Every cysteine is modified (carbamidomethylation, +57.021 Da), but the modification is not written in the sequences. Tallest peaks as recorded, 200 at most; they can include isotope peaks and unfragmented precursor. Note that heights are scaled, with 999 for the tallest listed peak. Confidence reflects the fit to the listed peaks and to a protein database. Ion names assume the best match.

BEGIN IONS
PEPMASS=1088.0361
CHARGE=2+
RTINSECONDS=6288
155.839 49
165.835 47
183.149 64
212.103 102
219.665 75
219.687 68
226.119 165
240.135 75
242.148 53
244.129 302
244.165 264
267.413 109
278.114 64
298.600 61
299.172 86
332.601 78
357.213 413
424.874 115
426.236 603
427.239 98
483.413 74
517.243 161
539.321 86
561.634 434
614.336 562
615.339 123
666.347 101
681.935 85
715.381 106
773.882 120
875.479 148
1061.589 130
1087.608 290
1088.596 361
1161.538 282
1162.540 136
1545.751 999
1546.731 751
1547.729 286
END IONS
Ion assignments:
b2-H2O: 226.119
b2: 244.129
y2: 244.165
b3: 357.213
b4: 517.243
y5: 614.336
y5 iso1: 615.339
y6: 715.381
y10: 1161.538
y10 iso1: 1162.540
y14: 1545.751
Rank 1: [Carbamyl]-SLLCLPSSISCAQTPCIPK
Confidence: 90%
Calculated mass: 2174.0534 Da
Mass error: +2.0 ppm
Share of listed intensity explained: 43%
Cleavages seen: 8 of 18
Organism: Homo sapiens
Neutral mass: 2174.058 Da
Order not shown by the fragments: S1-L2, P6-I9, S10-Q13, P15-I17, P18-K19

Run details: Organism: Homo sapiens. The sample: strain: NB4; material: cells; medium: RPMI-1640; method: label-free nanoLC-MS/MS, Q Exactive, Top10 HCD. Digestion was done with trypsin. Fragment ions were generated by HCD.